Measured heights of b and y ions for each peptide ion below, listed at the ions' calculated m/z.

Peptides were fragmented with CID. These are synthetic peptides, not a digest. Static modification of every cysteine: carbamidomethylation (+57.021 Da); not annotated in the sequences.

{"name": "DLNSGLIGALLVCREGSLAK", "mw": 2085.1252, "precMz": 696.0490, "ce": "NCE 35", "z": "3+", "peaks": [[229.118, 5, "b2"], [343.161, 2, "b3"], [430.193, 3, "b4"], [510.269, 2, "y9^2"], [566.811, 2, "y10^2"], [600.299, 3, "b6"], [623.353, 3, "y11^2"], [658.871, 3, "y12^2"], [687.382, 23, "y13^2"], [713.383, 2, "b7"], [743.924, 25, "y14^2"], [800.466, 9, "y15^2"], [828.977, 27, "y16^2"], [872.493, 29, "y17^2"], [920.462, 23, "y8"], [929.514, 100, "y18^2"]]}

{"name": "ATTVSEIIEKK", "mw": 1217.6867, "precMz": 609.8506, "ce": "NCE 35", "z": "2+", "peaks": [[173.092, 1, "b2"], [274.140, 3, "b3"], [275.208, 20, "y2"], [373.208, 3, "b4"], [404.250, 11, "y3"], [423.750, 7, "y7^2"], [460.240, 1, "b5"], [473.284, 11, "y8^2"], [517.334, 17, "y4"], [523.808, 81, "y9^2"], [574.332, 27, "y10^2"], [589.283, 3, "b6"], [630.419, 16, "y5"], [702.367, 5, "b7"], [759.461, 23, "y6"], [815.451, 4, "b8"], [846.493, 100, "y7"], [944.494, 7, "b9"], [945.562, 31, "y8"], [1046.609, 26, "y9"], [1072.589, 3, "b10"]]}

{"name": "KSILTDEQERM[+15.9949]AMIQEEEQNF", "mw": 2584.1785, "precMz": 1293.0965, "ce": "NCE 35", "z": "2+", "peaks": [[658.377, 33, "b6"], [787.420, 10, "b7"], [795.316, 5, "y6"], [895.942, 5, "b15^2"], [915.478, 5, "b8"], [923.374, 33, "y7"], [960.464, 14, "b16^2"], [1024.985, 29, "b17^2"], [1036.458, 14, "y8"], [1044.521, 19, "b9"], [1089.506, 33, "b18^2"], [1128.991, 5, "y18^2"], [1153.536, 48, "b19^2"], [1167.499, 10, "y9"], [1200.622, 19, "b10"], [1210.557, 81, "b20^2"], [1229.049, 10, "y20^2"], [1238.536, 10, "y10"], [1347.657, 10, "b11"], [1418.694, 24, "b12"], [1541.672, 19, "y12"], [1549.735, 43, "b13"], [1662.819, 100, "b14"], [1670.715, 10, "y13"], [1790.878, 33, "b15"], [1798.773, 10, "y14"], [1919.920, 14, "b16"], [1927.816, 33, "y15"]]}

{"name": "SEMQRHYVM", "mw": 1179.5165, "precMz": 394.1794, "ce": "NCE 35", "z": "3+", "peaks": [[150.058, 15, "y1"], [217.082, 19, "b2"], [249.127, 2, "y2"], [348.122, 2, "b3"], [353.179, 2, "y5^2"], [385.174, 45, "b6^2"], [417.208, 6, "y6^2"], [466.706, 20, "b7^2"], [476.181, 3, "b4"], [482.728, 100, "y7^2"], [516.240, 93, "b8^2"], [547.250, 13, "y8^2"]]}

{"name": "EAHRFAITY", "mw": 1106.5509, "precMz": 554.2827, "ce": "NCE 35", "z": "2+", "peaks": [[182.081, 8, "y1"], [201.087, 2, "b2"], [283.129, 49, "y2"], [321.161, 1, "b5^2"], [338.146, 3, "b3"], [356.680, 8, "b6^2"], [396.213, 7, "y3"], [413.222, 25, "b7^2"], [454.243, 100, "y7^2"], [463.746, 67, "b8^2"], [467.250, 3, "y4"], [489.761, 7, "y8^2"], [494.247, 8, "b4"], [614.318, 4, "y5"], [641.315, 5, "b5"], [712.353, 21, "b6"], [770.420, 11, "y6"], [825.437, 59, "b7"], [907.478, 4, "y7"], [926.484, 4, "b8"]]}

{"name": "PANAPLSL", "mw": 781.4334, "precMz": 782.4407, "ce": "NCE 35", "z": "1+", "peaks": [[283.140, 15, "b3"], [354.177, 41, "b4"], [429.271, 100, "y4"], [451.230, 7, "b5"], [500.308, 20, "y5"], [564.314, 28, "b6"], [614.351, 9, "y6"], [651.346, 52, "b7"], [685.388, 1, "y7"]]}

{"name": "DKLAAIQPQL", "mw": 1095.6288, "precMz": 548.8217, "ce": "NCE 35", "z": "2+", "peaks": [[260.160, 2, "y2"], [357.213, 26, "y3"], [428.250, 9, "b4"], [483.274, 7, "b9^2"], [485.272, 81, "y4"], [491.308, 3, "y9^2"], [499.287, 6, "b5"], [598.356, 3, "y5"], [612.372, 100, "b6"], [669.393, 9, "y6"], [740.430, 28, "y7"], [853.514, 3, "y8"]]}

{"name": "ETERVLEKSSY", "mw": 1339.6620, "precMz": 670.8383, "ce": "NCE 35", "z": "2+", "peaks": [[269.113, 10, "y2"], [356.145, 8, "y3"], [484.240, 43, "y4"], [491.272, 18, "y8^2"], [493.269, 8, "b8^2"], [516.241, 12, "b4"], [536.785, 80, "b9^2"], [555.793, 5, "y9^2"], [580.301, 50, "b10^2"], [606.317, 35, "y10^2"], [613.283, 22, "y5"], [615.310, 12, "b5"], [726.367, 8, "y6"], [728.394, 52, "b6"], [825.435, 5, "y7"], [857.436, 100, "b7"], [981.536, 5, "y8"], [985.531, 80, "b8"], [1072.563, 5, "b9"]]}

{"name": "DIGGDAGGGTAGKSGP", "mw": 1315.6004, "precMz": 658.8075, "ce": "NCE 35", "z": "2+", "peaks": [[229.118, 6, "b2"], [260.124, 14, "y3"], [286.140, 3, "b3"], [343.161, 4, "b4"], [388.219, 12, "y4"], [430.217, 2, "y11^2"], [445.241, 54, "y5"], [458.188, 15, "b5"], [487.731, 2, "y12^2"], [516.278, 41, "y6"], [529.225, 30, "b6"], [544.752, 100, "y14^2"], [572.765, 7, "b14^2"], [586.247, 15, "b7"], [601.276, 41, "b15^2"], [617.325, 15, "y7"], [643.268, 10, "b8"], [674.347, 17, "y8"], [700.290, 8, "b9"], [731.368, 26, "y9"], [788.390, 60, "y10"], [801.337, 16, "b10"], [859.427, 36, "y11"], [872.374, 27, "b11"], [929.396, 9, "b12"], [974.454, 12, "y12"], [1031.475, 8, "y13"], [1057.491, 47, "b13"], [1088.497, 28, "y14"], [1144.523, 39, "b14"], [1201.581, 57, "y15"]]}

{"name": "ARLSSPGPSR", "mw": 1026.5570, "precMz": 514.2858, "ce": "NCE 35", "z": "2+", "peaks": [[175.119, 17, "y1"], [228.146, 22, "b2"], [257.143, 1, "y5^2"], [258.150, 2, "b5^2"], [262.151, 1, "y2"], [300.659, 2, "y6^2"], [306.677, 1, "b6^2"], [335.188, 1, "b7^2"], [341.230, 5, "b3"], [359.204, 8, "y3"], [383.714, 4, "b8^2"], [400.717, 4, "y8^2"], [416.225, 11, "y4"], [427.230, 4, "b9^2"], [428.262, 14, "b4"], [478.767, 11, "y9^2"], [600.310, 30, "y6"], [612.346, 3, "b6"], [669.368, 58, "b7"], [687.342, 62, "y7"], [766.421, 1, "b8"], [800.426, 100, "y8"], [853.453, 30, "b9"]]}

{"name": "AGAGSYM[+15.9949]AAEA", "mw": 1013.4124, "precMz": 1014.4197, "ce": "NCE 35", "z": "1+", "peaks": [[361.172, 2, "y4"], [508.207, 7, "y5"], [654.255, 12, "b7"], [671.271, 6, "y6"], [725.292, 11, "b8"], [758.303, 2, "y7"], [796.329, 38, "b9"], [815.324, 5, "y8"], [886.361, 12, "y9"], [925.372, 100, "b10"], [943.383, 4, "y10"]]}

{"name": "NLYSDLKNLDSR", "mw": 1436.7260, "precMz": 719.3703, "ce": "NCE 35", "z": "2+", "peaks": [[228.134, 5, "b2"], [262.151, 72, "y2"], [366.704, 4, "y6^2"], [377.178, 5, "y3"], [391.198, 20, "b3"], [423.246, 3, "y7^2"], [478.230, 2, "b4"], [480.759, 2, "y8^2"], [490.262, 6, "y4"], [524.275, 11, "y9^2"], [588.798, 2, "b10^2"], [593.257, 7, "b5"], [604.305, 39, "y5"], [605.807, 57, "y10^2"], [662.349, 14, "y11^2"], [706.341, 8, "b6"], [732.400, 27, "y6"], [834.436, 4, "b7"], [845.484, 33, "y7"], [948.479, 4, "b8"], [960.511, 19, "y8"], [1047.543, 54, "y9"], [1061.563, 5, "b9"], [1176.589, 100, "b10"], [1210.606, 31, "y10"], [1263.622, 1, "b11"]]}